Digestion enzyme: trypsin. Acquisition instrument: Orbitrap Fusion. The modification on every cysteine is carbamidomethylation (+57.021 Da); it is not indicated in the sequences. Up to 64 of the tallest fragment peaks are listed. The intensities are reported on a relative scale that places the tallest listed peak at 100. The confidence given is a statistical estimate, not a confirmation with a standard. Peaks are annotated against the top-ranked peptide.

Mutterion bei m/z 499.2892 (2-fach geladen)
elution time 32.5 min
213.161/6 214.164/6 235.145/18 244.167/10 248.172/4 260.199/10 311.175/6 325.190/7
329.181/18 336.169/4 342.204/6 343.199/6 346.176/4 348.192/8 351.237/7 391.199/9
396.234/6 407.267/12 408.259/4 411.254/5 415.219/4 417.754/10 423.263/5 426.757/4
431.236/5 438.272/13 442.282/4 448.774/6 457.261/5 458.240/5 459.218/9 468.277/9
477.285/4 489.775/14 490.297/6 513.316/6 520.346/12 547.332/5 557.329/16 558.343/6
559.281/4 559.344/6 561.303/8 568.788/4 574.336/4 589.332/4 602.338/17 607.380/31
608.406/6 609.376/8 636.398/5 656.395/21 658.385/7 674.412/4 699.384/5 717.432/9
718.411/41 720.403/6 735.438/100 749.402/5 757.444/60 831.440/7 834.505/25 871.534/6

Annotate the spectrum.
735.44 y(6), 718.41 y(6)-NH3, 607.38 y(5), 834.51 y(7), 235.15 a(2), 329.18 int(QSL), 520.35 y(4), 407.27 y(3), 260.20 y(2), 417.75 y(7)^2, 391.20 b(3), 717.43 y(6)-H2O, 348.19 int(SLF)

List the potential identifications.
YVQSLFLK
How sure: 99%